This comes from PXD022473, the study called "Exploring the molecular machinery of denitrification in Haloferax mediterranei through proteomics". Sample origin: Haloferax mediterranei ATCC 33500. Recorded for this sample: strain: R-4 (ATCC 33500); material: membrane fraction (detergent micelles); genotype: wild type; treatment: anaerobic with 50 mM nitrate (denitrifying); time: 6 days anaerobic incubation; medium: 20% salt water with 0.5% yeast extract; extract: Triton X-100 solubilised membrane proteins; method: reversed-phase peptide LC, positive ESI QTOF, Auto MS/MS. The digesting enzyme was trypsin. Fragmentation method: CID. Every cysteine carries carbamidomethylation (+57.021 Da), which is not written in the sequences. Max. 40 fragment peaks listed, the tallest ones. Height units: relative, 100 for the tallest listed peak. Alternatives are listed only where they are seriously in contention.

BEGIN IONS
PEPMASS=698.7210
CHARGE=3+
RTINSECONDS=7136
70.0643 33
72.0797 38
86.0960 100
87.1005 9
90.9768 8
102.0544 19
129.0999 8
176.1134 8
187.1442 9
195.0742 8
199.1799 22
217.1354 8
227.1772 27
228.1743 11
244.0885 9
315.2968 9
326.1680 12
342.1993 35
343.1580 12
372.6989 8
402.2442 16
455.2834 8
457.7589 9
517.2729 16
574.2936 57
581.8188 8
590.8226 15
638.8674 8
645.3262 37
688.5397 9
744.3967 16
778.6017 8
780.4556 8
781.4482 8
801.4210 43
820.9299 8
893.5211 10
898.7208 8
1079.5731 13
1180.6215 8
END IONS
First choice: LLDLPEVLGETLGVAGDVQR
Certainty: confident
Runners-up: n/a
Molecular formula: C92H156N24O31
Calculated monoisotopic mass: 2093.1368 Da
Error: +2.1 ppm
Intensity explained: 76%
Protein's organism: Haloferax mediterranei
Order not shown by the fragments: P5-V7, G9-T11, V18-R20
Fragment matches: y3 at 402.24, y4 at 517.27, y5 at 574.29, y6 at 645.33, y7 at 744.40, y7^2 at 372.70, y8 at 801.42, y9^2 at 457.76, b2 at 227.18, b3 at 342.20, b4 at 455.28, b7 at 780.46, b8 at 893.52, a2 at 199.18, internal-DLP at 326.17, internal-DVQ at 343.16, imm(P) at 70.06, imm(V) at 72.08, imm(L/I) at 86.10, imm(E) at 102.05, imm(L/I)+i at 87.10